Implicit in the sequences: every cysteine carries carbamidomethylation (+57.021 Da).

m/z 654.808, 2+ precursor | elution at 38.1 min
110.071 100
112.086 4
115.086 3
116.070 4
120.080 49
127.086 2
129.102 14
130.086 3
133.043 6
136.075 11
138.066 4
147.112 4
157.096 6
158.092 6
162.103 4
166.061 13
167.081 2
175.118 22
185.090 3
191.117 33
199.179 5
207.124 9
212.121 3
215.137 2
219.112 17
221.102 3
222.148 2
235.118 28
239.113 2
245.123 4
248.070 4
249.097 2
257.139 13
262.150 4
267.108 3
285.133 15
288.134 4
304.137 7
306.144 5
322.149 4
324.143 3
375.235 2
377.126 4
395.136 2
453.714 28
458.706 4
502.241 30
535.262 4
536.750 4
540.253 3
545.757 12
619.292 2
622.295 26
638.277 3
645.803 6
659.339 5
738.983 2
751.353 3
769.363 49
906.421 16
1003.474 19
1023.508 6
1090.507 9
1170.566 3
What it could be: {"AFSPHFSCISR": "99%"}
Mods: only the fixed ones | Chemical formula: C58H85N17O16S | Calculated mass: 1307.6081 Da | Bond coverage: 10 of 10 | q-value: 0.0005 | Protein match: INO80 complex subunit D (INO80D, Q53TQ3) | Species: Homo sapiens | Measured neutral mass: 1307.601 Da | Order not fixed by the main ion series: none
Fragment assignments: 110.07 -> Imm-H, 112.09 -> Imm-R-NH3, 120.08 -> Imm-F, 133.04 -> Imm-C(cam), 157.10 -> internal SP-CO, 158.09 -> y1-NH3, 167.08 -> internal SP-H2O, 175.12 -> y1, 185.09 -> internal SP, 191.12 -> a2, 207.12 -> internal PH-CO, 219.11 -> b2, 235.12 -> internal PH, 245.12 -> y2-NH3, 248.07 -> internal SC, 257.14 -> internal HF-CO, 262.15 -> y2, 285.13 -> internal HF, 288.13 -> b3-H2O, 304.14 -> internal SPH-H2O, 306.14 -> b3, 322.15 -> internal SPH, 375.24 -> y3, 377.13 -> internal FSC-H2O, 395.14 -> internal FSC, 453.71 -> y7^2+, 502.24 -> y8^2+, 535.26 -> y4, 536.75 -> y9-H2O^2+, 540.25 -> b5, 545.76 -> y9^2+, 619.29 -> y10^2+, 622.30 -> y5, 645.80 -> precursor-H2O^2+, 751.35 -> y6-H2O, 769.36 -> y6, 906.42 -> y7, 1003.47 -> y8, 1090.51 -> y9

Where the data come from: The sample was prepared from Homo sapiens. Recorded for this sample: strain: Expi293F; material: purified recombinant PBAF complex bound to acetylated nucleosome; treatment: DSS cross-linking with ADP-BeF3. Cleaved with trypsin. The mass spectrometer used was Q Exactive, with HCD as the fragmentation method.